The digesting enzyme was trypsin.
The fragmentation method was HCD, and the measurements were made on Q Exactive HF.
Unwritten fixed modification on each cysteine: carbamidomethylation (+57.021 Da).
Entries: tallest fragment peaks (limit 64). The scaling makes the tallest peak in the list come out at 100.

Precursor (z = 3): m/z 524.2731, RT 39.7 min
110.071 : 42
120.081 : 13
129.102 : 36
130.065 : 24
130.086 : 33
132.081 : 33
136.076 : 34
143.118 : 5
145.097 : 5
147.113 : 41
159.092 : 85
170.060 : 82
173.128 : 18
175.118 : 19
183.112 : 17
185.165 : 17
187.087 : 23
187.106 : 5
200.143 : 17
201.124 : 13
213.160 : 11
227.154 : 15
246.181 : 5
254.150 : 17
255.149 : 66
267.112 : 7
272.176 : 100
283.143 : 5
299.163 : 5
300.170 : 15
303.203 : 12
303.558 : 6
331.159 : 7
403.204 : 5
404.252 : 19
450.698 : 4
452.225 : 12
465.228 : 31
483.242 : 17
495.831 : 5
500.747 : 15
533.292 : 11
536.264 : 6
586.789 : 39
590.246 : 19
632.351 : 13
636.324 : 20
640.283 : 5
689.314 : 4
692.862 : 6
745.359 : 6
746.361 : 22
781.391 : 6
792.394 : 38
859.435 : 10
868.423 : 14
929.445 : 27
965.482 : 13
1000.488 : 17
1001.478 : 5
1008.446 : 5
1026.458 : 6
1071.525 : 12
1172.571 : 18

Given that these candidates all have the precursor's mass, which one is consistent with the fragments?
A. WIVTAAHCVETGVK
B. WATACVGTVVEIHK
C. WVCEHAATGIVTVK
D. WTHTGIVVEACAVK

A - WIVTAAHCVETGVK. Series b and y, matched ions: 17 for A, 4 for B, 3 for C and 3 for D.

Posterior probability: 99%
Explained peaks:
  147.113 y1
  246.181 y2
  303.203 y3
  404.252 y4
  533.292 y5
  792.394 y7
  929.445 y8
  465.228 y8 2+
  1000.488 y9
  500.747 y9 2+
  1071.525 y10
  536.264 y10 2+
  1172.571 y11
  586.789 y11 2+
  636.324 y12 2+
  692.862 y13 2+
  300.170 b2
  129.102 y1-H2O
  130.086 y1-NH3
  272.176 a2
  173.128 internal VT-CO
  183.112 internal VT-H2O
  185.165 internal IV-CO
  201.124 internal VT
  213.160 internal IV
  110.071 H immonium
  159.092 W immonium